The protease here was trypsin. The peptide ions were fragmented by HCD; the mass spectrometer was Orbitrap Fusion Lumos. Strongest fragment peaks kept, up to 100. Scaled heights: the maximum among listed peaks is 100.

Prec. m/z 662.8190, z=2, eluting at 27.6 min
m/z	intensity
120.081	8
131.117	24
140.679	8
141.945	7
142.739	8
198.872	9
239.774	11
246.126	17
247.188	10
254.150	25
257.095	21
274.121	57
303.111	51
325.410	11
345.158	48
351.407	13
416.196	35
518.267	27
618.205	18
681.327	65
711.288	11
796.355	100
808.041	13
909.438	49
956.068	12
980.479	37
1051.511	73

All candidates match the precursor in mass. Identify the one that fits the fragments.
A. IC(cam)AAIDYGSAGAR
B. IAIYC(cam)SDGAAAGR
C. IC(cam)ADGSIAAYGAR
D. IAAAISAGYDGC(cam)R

Answer: A, IC(cam)AAIDYGSAGAR. b and y ions matched to peaks: 9 for A, 0 for B, 4 for C and 0 for D.

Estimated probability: 99%
Fragment matches: 796.36 (y8), 1051.51 (y11), 681.33 (y7), 274.12 (b2), 303.11 (internal-C(cam)AA), 909.44 (y9), 345.16 (b3), 980.48 (y10), 416.20 (b4), 518.27 (y6), 246.13 (a2)